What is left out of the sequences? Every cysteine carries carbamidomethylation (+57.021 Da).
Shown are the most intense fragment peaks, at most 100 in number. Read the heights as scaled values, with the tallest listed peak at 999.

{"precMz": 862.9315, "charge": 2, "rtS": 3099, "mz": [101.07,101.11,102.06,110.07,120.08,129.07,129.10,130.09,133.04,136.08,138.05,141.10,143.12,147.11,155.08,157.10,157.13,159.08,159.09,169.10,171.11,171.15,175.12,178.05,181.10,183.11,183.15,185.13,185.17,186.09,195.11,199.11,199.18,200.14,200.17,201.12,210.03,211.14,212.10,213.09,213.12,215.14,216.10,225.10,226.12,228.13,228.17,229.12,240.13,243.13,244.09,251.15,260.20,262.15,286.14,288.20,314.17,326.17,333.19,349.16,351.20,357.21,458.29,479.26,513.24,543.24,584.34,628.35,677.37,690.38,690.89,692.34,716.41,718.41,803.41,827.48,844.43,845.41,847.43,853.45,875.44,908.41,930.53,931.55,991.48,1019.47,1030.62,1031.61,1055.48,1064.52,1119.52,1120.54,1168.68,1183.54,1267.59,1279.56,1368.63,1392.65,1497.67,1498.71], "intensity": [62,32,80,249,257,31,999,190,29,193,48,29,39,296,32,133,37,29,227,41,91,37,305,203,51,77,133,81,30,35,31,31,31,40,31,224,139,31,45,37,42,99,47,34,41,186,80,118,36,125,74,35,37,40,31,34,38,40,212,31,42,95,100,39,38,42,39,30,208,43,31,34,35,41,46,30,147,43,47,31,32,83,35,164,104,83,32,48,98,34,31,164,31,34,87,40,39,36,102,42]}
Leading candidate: KVETFTSENNELWK
Probability correct: 0.99
Bond coverage: 9 of 13 | Protein match: Cyclic AMP-responsive element-binding protein 3-like protein 1 (CREB3L1, Q96BA8) | Protein's organism: Homo sapiens
Assignments: y1 147.11 | y2 333.19 | y6 803.41 | y8 1019.47 | y9 1120.54 | y10 1267.59 | y11 1368.63 | y12 1497.67 | b2 228.17 | b3 357.21 | b11 1279.56 | b12 1392.65 | y1-H2O 129.10 | y1-NH3 130.09 | b2-NH3 211.14 | a1 101.11 | a2 200.17 | Imm-E 102.06 | Imm-F 120.08 | Imm-W 159.09

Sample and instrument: Sample organism: Homo sapiens. Sample details: material: colon tissue; method: LC-MS/MS, Q Exactive HF. Protein digestion was performed with trypsin. Fragmentation was carried out by HCD.